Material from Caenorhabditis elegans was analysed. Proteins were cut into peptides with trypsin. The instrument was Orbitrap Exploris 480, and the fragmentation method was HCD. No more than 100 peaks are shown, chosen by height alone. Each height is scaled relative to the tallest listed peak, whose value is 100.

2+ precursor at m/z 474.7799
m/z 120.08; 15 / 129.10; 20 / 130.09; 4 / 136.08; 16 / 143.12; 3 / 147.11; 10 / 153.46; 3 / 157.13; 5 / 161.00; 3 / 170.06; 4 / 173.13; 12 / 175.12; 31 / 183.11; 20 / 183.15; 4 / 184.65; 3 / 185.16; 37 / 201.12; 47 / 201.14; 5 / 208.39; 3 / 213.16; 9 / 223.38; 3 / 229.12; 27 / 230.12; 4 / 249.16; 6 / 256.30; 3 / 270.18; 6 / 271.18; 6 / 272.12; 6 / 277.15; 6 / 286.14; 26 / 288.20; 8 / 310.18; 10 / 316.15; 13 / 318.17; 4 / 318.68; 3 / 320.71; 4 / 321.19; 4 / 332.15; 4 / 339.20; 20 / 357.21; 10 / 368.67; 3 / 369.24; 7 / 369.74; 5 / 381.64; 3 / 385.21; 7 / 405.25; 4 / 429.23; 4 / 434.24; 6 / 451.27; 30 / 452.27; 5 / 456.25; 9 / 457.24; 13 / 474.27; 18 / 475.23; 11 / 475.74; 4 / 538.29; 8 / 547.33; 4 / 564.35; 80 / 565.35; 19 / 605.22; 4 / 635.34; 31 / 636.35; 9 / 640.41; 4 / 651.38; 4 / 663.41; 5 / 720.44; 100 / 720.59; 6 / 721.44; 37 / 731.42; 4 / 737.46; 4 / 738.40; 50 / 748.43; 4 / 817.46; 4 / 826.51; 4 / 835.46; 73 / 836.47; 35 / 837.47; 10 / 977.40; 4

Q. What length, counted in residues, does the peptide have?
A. 8 residues.

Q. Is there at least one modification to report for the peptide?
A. No.

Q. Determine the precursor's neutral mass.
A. 947.545 Da, calculated as (m/z − 1.00728) × 2.

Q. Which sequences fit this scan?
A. LDGVLYLR, firm

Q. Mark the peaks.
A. y6 = 720.44; y4 = 564.35; y7 = 835.46; a2 = 201.12; y6 M+1 = 721.44; internal-VL-CO = 185.16; y7 M+1 = 836.47; y1 = 175.12; y3 = 451.27; b2 = 229.12; b3 = 286.14; y4 M+1 = 565.35; immonium Y = 136.08; y7 M+2 = 837.47; a4 = 357.21; internal-VL = 213.16; y2 = 288.20; b4 = 385.21; internal-LY = 277.15; internal-DGV = 272.12; y2-NH3 = 271.18; internal-LY-CO = 249.16; y3-NH3 = 434.24; internal-GVL = 270.18; y3 M+1 = 452.27; y5 = 663.41; b2 M+1 = 230.12; y7-H2O = 817.46

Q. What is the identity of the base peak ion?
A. Ion: y6. m/z: 720.44. Corresponds to the last 6 residues (GVLYLR), charge 1+.

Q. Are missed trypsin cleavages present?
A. None were missed.

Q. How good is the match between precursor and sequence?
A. Expected m/z 474.7793; deviation +1.3 ppm.